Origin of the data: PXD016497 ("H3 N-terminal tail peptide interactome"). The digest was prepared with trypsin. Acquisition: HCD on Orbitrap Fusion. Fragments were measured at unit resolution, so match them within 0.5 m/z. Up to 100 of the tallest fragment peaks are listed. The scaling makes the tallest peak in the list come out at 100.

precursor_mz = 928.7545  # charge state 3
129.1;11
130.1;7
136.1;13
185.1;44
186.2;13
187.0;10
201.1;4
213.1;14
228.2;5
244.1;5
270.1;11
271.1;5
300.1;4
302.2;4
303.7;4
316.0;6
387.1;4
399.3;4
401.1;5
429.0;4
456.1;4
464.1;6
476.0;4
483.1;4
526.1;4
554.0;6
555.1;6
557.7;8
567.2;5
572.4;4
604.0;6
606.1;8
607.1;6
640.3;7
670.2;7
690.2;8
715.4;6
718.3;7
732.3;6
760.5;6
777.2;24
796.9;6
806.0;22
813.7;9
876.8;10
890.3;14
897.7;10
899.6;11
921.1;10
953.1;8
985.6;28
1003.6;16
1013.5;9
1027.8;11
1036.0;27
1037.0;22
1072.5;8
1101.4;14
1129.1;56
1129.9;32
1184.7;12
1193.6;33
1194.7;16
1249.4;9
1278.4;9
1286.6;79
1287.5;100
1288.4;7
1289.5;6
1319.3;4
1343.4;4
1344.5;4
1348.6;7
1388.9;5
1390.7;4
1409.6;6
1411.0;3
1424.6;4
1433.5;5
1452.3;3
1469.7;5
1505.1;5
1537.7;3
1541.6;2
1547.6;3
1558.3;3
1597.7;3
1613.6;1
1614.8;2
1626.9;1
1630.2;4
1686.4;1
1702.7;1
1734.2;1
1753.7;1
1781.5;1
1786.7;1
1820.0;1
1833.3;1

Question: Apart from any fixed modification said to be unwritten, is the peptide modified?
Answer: None to report.

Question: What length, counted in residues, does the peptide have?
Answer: Residue count: 23.

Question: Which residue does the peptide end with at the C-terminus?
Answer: The residue is arginine (R).

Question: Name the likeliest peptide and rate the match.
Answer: VIGEEGETDEDFVEEEELERQFR - 99%

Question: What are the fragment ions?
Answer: 606.1 y4, 303.7 y4^2, 554.0 y8^2, 732.3 y11^2 +VEE, 806.0 y12^2 +F, 985.6 y15^2 +DED, 1036.0 y16^2 +T, 1129.1 y18^2 +GE, 1193.6 y19^2 +E, 1286.6 y21^2 +GE, 1343.4 y22^2 +I, 213.1 b2 +VI, 270.1 b3 +G, 399.3 b4 +E, 796.9 y12-H2O^2, 1184.7 y19-H2O^2, 567.2 b6-H2O, 185.1 a2, 1249.4 y20-H2O^2 or y20-NH3^2